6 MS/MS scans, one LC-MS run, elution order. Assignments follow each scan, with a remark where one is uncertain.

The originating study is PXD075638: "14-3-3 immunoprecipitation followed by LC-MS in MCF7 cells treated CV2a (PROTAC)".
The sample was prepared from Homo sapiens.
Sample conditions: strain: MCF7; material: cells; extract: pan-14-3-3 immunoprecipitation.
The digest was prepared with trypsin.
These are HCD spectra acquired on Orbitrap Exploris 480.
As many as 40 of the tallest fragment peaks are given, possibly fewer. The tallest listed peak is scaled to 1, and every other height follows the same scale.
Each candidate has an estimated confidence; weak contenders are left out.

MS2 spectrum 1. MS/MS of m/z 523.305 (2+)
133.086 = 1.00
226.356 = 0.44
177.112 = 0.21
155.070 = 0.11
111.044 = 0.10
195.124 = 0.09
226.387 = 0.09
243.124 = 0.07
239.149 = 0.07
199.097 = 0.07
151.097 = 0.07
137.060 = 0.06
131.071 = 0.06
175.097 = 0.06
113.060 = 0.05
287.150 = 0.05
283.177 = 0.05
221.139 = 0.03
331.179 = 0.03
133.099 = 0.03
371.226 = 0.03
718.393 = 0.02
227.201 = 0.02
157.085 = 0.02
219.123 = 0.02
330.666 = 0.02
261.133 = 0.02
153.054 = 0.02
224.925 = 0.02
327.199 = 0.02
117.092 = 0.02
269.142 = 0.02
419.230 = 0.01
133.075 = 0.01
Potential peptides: no confident match
Neutral mass: 1044.595 Da

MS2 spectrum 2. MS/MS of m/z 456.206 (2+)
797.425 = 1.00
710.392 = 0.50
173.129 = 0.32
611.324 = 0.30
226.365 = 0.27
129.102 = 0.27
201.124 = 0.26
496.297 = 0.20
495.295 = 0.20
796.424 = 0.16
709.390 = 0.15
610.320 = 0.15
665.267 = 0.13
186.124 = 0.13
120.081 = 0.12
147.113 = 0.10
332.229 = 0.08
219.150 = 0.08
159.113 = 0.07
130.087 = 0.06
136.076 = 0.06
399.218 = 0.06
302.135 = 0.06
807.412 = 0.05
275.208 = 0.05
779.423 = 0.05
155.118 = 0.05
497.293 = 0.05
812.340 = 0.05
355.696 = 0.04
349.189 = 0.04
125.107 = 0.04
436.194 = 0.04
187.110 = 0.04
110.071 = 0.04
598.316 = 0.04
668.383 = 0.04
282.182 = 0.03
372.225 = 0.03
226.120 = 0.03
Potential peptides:
1) VFNDTC[+57.0215]R (60%)
Neutral mass: 910.397 Da
Assignments:
mz,ion
436.194,y3
665.267,y5
812.340,y6
219.150,a2
120.081,imm F

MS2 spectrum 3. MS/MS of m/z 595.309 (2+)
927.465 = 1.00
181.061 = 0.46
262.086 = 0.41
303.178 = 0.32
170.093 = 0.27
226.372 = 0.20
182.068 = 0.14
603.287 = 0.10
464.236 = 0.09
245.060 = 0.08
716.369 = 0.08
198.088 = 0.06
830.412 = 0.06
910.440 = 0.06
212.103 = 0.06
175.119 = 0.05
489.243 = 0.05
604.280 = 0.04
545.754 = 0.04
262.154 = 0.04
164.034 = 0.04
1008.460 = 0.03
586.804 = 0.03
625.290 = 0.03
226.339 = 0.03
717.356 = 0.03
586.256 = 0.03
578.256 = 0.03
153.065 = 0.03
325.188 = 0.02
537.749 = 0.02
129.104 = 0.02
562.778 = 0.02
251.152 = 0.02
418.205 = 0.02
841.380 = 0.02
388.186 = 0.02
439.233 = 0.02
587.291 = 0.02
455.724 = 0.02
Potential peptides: no confident match
Neutral mass: 1188.603 Da

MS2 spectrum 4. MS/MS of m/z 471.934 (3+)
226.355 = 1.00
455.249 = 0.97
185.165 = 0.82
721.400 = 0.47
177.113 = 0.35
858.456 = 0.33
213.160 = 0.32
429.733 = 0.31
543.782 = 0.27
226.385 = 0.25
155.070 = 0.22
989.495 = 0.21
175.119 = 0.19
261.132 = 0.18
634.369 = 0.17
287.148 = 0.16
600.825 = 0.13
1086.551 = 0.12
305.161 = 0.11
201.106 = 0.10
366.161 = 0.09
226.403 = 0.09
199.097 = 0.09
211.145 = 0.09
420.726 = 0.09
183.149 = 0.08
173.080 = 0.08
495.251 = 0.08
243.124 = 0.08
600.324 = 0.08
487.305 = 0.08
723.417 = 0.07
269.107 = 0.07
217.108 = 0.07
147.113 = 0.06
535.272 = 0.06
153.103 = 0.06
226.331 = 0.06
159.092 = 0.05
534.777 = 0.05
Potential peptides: unidentified
Neutral mass: 1412.780 Da

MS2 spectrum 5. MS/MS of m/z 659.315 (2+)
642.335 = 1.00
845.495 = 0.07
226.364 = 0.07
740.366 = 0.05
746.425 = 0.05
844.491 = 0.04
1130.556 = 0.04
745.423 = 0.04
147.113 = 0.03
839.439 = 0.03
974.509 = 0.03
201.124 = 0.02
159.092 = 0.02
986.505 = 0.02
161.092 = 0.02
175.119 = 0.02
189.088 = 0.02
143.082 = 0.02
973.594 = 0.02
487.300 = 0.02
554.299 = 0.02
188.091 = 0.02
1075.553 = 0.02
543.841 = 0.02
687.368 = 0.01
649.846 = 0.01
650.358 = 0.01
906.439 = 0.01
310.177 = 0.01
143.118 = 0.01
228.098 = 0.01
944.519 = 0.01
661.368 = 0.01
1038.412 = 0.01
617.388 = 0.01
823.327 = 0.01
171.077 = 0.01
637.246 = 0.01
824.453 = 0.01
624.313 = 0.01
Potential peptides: unidentified
Neutral mass: 1316.615 Da
Some peaks fit a peptide that may have been co-isolated: STGSFVGELMYK [z=2] - y1 147.113, b2 189.088, y2 310.177, y4 554.299, y6 740.366, y7 839.439, y8 986.505, y10 1130.556

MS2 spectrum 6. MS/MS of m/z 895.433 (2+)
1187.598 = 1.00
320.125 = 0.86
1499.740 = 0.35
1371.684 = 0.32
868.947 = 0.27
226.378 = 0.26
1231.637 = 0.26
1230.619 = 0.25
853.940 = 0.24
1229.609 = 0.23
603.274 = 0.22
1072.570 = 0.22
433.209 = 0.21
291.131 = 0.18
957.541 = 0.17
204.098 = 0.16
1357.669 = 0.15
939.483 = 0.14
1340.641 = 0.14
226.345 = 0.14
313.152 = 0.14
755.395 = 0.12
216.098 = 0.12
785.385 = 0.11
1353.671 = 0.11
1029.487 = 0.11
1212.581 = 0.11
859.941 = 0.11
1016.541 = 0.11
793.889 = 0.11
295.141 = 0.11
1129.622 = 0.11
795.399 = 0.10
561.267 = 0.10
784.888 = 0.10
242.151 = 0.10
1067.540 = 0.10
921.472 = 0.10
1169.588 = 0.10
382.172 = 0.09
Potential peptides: unassigned
Neutral mass: 1788.851 Da